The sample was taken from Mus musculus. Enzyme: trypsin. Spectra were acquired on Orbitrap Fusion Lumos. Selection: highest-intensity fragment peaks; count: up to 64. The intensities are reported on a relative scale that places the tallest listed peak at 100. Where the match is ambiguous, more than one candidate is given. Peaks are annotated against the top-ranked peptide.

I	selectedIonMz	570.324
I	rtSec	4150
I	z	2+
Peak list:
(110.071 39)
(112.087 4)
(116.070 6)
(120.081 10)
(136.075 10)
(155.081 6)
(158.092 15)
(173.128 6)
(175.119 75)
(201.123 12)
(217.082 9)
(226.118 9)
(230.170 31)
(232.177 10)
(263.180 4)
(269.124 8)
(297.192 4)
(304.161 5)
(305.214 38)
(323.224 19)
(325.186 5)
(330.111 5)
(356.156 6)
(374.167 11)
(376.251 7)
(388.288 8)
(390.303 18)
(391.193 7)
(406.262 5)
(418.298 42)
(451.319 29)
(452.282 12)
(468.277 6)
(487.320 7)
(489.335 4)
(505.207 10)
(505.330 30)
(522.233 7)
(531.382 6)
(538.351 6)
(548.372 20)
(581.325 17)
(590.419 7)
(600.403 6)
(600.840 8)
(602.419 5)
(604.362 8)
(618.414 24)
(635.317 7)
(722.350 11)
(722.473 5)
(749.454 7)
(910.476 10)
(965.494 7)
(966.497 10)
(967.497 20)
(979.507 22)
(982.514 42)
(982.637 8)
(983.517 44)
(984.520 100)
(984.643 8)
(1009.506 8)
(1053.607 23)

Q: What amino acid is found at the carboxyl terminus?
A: Arginine, i.e. R.

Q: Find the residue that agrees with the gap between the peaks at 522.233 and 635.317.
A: The gap equals 113.084 and corresponds to leucine or isoleucine (L/I), which has a residue mass of 113.084.

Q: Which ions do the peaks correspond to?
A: 175.12 y1 +R | 304.16 y2 +E | 391.19 y3 +S | 522.23 y4 +M | 635.32 y5 +I | 722.35 y6 +S | 418.30 b1 +[TMTpro]-L | 505.33 b2 +S | 618.41 b3 +I | 749.45 b4 +M | 158.09 y1-NH3 | 374.17 y3-NH3 | 505.21 y4-NH3 | 487.32 b2-H2O | 600.40 b3-H2O | 390.30 a1 | 590.42 a3 | 112.09 imm R-NH3 | 305.21 intact tag

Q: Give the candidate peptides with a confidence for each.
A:
1. [TMTpro]-LSIMSER (prob. 0.99)

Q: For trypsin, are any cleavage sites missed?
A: Count: 0.